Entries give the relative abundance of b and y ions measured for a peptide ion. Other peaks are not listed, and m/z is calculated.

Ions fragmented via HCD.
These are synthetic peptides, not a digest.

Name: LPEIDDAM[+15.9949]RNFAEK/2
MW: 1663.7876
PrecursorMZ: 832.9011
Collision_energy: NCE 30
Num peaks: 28
147.113 19 y(1)
211.144 15 b(2)
276.155 14 y(2)
340.187 38 b(3)
347.193 14 y(3)
453.271 11 b(4)
494.261 2 y(4)
549.256 3 y(9)++
568.298 14 b(5)
586.274 2 b(10)++
608.304 3 y(5)
659.808 6 b(11)++
663.311 16 y(11)++
683.325 12 b(6)
695.327 11 b(12)++
727.833 21 y(12)++
759.848 18 b(13)++
764.405 6 y(6)
776.359 100 y(13)++
911.440 4 y(7)
982.477 13 y(8)
1097.504 16 y(9)
1212.531 20 y(10)
1318.610 6 b(11)
1325.615 12 y(11)
1389.647 10 b(12)
1454.658 16 y(12)
1518.689 7 b(13)

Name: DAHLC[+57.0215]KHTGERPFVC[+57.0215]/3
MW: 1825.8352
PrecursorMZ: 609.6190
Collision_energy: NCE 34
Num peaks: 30
179.048 100 y(1)
187.071 6 b(2)
278.117 11 y(2)
324.130 70 b(3)
339.673 1 y(5)++
363.174 1 b(6)++
404.195 1 y(6)++
425.185 1 y(3)
431.703 4 b(7)++
432.705 1 y(7)++
437.214 13 b(4)
482.227 6 b(8)++
483.229 1 y(8)++
510.738 1 b(9)++
551.759 11 y(9)++
597.245 4 b(5)
615.806 3 y(10)++
653.309 2 b(11)++
678.339 3 y(5)
695.821 6 y(11)++
701.836 1 b(12)++
725.340 3 b(6)
752.363 11 y(12)++
775.370 6 b(13)++
807.382 2 y(6)
820.893 4 y(13)++
824.904 4 b(14)++
864.403 17 y(7)
965.451 20 y(8)
1102.510 1 y(9)

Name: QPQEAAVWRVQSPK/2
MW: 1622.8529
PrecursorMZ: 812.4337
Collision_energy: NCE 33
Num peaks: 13
147.113 50 y(1)
226.119 19 b(2)
244.166 100 y(2)
331.198 44 y(3)
571.327 12 y(10)++
714.426 15 y(6)
739.381 32 b(13)++
900.505 75 y(7)
999.573 18 y(8)
1070.611 60 y(9)
1141.648 46 y(10)
1270.690 19 y(11)
1398.749 49 y(12)

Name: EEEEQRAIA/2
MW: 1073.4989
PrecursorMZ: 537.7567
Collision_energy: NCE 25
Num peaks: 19
203.139 26 y(2)
259.092 56 b(2)
274.176 4 y(3)
388.135 8 b(3)
401.172 9 b(6)++
408.714 4 y(7)++
430.277 37 y(4)
436.691 66 b(7)++
473.235 3 y(8)++
493.233 32 b(8)++
517.178 4 b(4)
558.336 56 y(5)
645.236 3 b(5)
687.378 57 y(6)
801.337 7 b(6)
816.421 100 y(7)
872.374 78 b(7)
945.464 5 y(8)
985.458 4 b(8)

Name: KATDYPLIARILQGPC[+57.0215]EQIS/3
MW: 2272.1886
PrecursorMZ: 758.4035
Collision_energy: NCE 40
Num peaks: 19
106.050 32 y(1)
200.139 54 b(2)
219.134 40 y(2)
301.187 34 b(3)
338.669 14 b(6)++
416.214 78 b(4)
565.322 63 b(10)++
579.277 100 b(5)
621.864 30 b(11)++
676.330 11 b(6)
678.406 41 b(12)++
742.435 48 b(13)++
770.946 74 b(14)++
789.414 31 b(7)
819.472 11 b(15)++
899.488 14 b(16)++
902.498 13 b(8)
973.535 25 b(9)
1355.805 10 b(12)

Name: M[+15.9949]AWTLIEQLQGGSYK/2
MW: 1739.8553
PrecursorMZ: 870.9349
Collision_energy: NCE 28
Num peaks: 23
147.113 7 y(1)
219.080 43 b(2)
310.176 10 y(2)
397.208 10 y(3)
405.159 79 b(3)
454.230 10 y(4)
506.207 24 b(4)
511.251 46 y(5)
619.291 19 b(5)
639.310 36 y(6)
732.375 13 b(6)
752.394 33 y(7)
761.899 8 y(13)++
861.417 4 b(7)
880.452 30 y(8)
989.476 4 b(8)
1009.495 100 y(9)
1102.560 3 b(9)
1122.579 97 y(10)
1235.663 68 y(11)
1336.711 95 y(12)
1522.790 29 y(13)
1593.827 3 y(14)

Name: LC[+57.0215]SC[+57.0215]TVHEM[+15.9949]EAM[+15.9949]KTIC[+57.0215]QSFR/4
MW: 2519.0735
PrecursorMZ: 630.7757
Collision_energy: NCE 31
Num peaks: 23
175.119 15 y(1)
274.122 43 b(2)
349.158 5 y(5)++
409.219 8 y(3)
537.278 11 y(4)
593.789 6 y(9)++
600.601 9 y(14)+++
629.308 9 y(10)++
633.623 6 y(15)+++
667.306 15 y(16)+++
697.309 41 y(5)
720.650 14 y(17)+++
721.301 21 b(6)
749.660 100 y(18)+++
767.347 22 y(12)++
803.004 60 y(19)+++
810.393 30 y(6)
831.868 12 y(13)++
900.397 18 y(14)++
911.440 33 y(7)
1000.455 15 y(16)++
1039.535 7 y(8)
1080.471 6 y(17)++

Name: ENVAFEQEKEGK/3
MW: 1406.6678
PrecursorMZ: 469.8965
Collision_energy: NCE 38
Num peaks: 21
147.113 33 y(1)
204.134 100 y(2)
231.140 1 y(4)++
244.093 65 b(2)
295.661 1 y(5)++
333.177 55 y(3)
343.161 13 b(3)
359.690 8 y(6)++
414.198 2 b(4)
424.211 21 y(7)++
461.272 63 y(4)
497.746 56 y(8)++
533.264 22 y(9)++
538.256 2 b(9)++
582.798 2 y(10)++
590.314 49 y(5)
718.373 49 y(6)
847.416 61 y(7)
994.484 15 y(8)
1065.521 7 y(9)
1075.505 1 b(9)